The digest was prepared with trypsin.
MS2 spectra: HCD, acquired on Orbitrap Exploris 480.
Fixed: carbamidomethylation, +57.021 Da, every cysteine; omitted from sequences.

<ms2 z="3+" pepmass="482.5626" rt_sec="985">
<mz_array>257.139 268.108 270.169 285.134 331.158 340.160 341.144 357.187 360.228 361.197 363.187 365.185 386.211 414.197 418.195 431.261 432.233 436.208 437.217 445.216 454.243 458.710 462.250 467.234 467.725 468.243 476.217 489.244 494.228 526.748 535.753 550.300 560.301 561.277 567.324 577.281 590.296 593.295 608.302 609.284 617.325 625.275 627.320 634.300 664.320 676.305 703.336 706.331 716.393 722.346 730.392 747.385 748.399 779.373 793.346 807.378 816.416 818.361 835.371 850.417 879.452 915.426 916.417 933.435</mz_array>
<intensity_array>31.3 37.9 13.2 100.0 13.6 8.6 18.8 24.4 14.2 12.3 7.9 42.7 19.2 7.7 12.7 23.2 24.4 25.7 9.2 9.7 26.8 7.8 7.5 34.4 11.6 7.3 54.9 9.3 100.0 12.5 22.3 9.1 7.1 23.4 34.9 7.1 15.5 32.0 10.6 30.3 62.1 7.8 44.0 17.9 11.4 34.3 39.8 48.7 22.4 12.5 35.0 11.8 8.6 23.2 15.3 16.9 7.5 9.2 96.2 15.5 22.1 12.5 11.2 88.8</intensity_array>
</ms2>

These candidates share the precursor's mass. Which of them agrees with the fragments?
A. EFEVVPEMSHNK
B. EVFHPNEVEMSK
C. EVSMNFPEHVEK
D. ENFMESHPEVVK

Candidate B: EVFHPNEVEMSK. A count of matched b and y ions gives 0 for A, 7 for B, 1 for C and 0 for D.

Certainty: very high, 99%
Explained peaks: 365.185 = y3, 494.228 = y4, 593.295 = y5, 722.346 = y6, 933.435 = y8, 535.753 = y9++, 609.284 = y10++, 476.217 = y4-H2O, 915.426 = y8-H2O, 916.417 = y8-NH3, 458.710 = y8-NH3++, 526.748 = y9-H2O++, 706.331 = b6-H2O, 835.371 = b7-H2O, 418.195 = b7-H2O++, 467.725 = b8-H2O++, 341.144 = int. PNE
Another precursor seems to contribute: KSYAGTYDEAWR [z=3] - 361.197 = y2, 432.233 = y3, 561.277 = y4, 608.302 = b6, 676.305 = y5